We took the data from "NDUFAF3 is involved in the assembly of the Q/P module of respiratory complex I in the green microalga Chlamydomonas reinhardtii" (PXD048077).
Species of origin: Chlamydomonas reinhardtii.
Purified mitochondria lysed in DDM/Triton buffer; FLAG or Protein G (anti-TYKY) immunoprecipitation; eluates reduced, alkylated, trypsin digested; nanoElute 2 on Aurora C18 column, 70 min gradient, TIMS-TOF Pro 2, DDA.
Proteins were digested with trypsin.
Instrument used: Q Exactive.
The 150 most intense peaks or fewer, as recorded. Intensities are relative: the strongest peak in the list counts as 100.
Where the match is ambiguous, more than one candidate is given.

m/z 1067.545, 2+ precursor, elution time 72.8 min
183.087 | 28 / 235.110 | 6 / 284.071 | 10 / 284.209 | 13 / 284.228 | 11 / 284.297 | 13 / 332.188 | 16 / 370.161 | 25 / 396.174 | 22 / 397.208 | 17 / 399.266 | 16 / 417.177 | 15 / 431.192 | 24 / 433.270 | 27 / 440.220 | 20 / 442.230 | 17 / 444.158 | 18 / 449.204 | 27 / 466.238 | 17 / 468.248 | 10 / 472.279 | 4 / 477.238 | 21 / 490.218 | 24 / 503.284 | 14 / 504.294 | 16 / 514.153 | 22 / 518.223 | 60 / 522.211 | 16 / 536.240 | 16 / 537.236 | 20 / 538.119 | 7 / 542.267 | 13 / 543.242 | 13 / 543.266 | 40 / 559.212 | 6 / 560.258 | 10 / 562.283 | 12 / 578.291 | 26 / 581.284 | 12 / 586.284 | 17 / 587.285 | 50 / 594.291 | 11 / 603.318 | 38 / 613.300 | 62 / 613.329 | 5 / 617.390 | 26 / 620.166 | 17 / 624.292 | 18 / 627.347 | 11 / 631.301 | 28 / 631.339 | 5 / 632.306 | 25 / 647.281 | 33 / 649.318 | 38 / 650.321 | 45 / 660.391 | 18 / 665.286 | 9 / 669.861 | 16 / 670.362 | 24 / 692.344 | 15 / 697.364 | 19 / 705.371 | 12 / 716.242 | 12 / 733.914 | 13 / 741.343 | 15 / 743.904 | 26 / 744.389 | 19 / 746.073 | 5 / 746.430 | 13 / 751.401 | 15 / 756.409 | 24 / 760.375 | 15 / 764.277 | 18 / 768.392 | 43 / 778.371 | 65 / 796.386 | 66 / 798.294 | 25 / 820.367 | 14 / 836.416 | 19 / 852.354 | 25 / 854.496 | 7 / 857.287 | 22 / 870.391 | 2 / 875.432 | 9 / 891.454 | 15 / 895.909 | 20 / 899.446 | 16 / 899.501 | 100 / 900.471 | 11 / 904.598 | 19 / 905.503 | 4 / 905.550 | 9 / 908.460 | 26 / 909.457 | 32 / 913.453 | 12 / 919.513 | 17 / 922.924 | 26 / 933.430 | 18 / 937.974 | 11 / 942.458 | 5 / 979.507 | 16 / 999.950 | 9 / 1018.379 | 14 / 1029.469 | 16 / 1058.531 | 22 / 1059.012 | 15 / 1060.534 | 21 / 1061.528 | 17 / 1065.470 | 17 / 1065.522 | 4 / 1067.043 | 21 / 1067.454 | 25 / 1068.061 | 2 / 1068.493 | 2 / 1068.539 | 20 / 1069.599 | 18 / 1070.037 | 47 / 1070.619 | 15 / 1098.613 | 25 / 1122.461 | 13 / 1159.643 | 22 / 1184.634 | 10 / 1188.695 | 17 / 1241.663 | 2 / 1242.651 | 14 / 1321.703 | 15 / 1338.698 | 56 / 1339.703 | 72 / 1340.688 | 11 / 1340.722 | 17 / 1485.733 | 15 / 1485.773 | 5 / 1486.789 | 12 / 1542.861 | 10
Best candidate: SFEATLFPGDGIGPEIAASVR
Estimated probability: 0.90
Mods: none
Backbone bonds with an ion: 9 of 20
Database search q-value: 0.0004
Observed mass: 2133.075 Da
Ions assigned:
- y5, 503.284
- y9, 899.501
- y11, 1069.599
- y12, 1184.634
- y13, 1241.663
- y14, 1338.698
- y14^2, 669.861
- y15, 1485.773
- b2, 235.110
- b5, 536.240
- b6, 649.318
- b7, 796.386
- b10, 1065.470
- b4-H2O, 417.177
- b5-H2O, 518.223
- b6-H2O, 631.301
- b7-H2O, 778.371
- b8-H2O, 875.432
- a7, 768.392
- precursor-H2O^2, 1058.531
- precursor-NH3^2, 1059.012
- internal IGPE, 397.208
- internal FEAT, 449.204
- y14^2 M+1, 670.362
- y14 M+1, 1339.703